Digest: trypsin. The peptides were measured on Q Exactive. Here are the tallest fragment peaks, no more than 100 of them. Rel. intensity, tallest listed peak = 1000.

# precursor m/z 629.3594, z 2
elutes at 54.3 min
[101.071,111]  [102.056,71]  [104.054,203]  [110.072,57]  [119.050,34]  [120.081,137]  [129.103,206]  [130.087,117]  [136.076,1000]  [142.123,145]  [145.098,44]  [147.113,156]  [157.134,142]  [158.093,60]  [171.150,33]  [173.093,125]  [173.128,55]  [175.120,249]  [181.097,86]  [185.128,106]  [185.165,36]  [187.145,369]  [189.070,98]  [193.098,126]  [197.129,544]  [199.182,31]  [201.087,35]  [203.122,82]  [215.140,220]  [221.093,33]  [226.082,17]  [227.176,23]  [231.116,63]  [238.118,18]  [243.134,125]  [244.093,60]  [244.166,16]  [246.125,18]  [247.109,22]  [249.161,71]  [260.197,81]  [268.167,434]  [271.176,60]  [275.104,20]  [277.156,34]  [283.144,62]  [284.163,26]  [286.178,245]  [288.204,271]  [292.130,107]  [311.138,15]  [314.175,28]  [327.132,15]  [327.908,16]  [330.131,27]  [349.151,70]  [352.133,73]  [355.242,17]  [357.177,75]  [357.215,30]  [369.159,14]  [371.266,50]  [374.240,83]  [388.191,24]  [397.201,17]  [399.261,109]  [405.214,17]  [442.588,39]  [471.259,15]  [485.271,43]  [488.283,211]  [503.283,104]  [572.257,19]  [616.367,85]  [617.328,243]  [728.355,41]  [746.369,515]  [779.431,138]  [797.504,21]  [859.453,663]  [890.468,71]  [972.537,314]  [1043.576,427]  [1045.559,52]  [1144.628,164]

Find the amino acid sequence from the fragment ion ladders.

Converting the precursor at m/z 629.3594 (2+) to neutral mass gives 1256.704 Da.

y ladder, read from the C-terminal end, beginning with water plus a proton (19.018):
y1 175.120: +156.102 = R
y2 288.204: +113.084 = L/I
y4 488.283: +200.079 = a mass that would fit A + E
y5 617.328: +129.045 = E
y6 746.369: +129.041 = E
y7 859.453: +113.084 = L/I
y8 972.537: +113.084 = L/I
y9 1043.576: +71.039 = A
y10 1144.628: +101.052 = T
Remaining mass between the last y ion and MH+: 113.08 = L/I

b ladder as read from the N-terminus, with a proton (1.007) as the base:
b2 215.140: +214.133 = a mass that would fit L/I + T
b3 286.178: +71.038 = A
b4 399.261: +113.083 = L/I

Combined: LTALLEE(200.079 Da)LR. These steps give only the mass of each gap. Leu and Ile weigh the same, so both are written L.

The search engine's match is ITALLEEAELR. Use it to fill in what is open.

200.079 Da is AE, whose residues add up to 200.080.
Its calculated mass is 1256.698 Da, and the precursor gives 1256.704.

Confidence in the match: 0.99
Peak identities: 175.120 -> y1, 288.204 -> y2, 488.283 -> y4, 617.328 -> y5, 746.369 -> y6, 859.453 -> y7, 972.537 -> y8, 1043.576 -> y9, 1144.628 -> y10, 215.140 -> b2, 286.178 -> b3, 399.261 -> b4, 158.093 -> y1-NH3, 271.176 -> y2-NH3, 471.259 -> y4-NH3, 728.355 -> y6-H2O, 197.129 -> b2-H2O, 268.167 -> b3-H2O, 187.145 -> a2, 371.266 -> a4, 145.098 -> TA-CO internal, 157.134 -> AL-CO internal, 173.093 -> TA internal, 185.128 -> AL internal, 199.182 -> LL-CO internal, 201.087 -> EA internal, 227.176 -> LL internal, 243.134 -> LE internal, 330.131 -> EEA internal, 102.056 -> immonium E
Likely interfering peptide: MGYQYIENLK [z=2] - 147.113 -> y1, 189.070 -> b2, 260.197 -> y2, 352.133 -> b3, 374.240 -> y3, 503.283 -> y4, 616.367 -> y5, 779.431 -> y6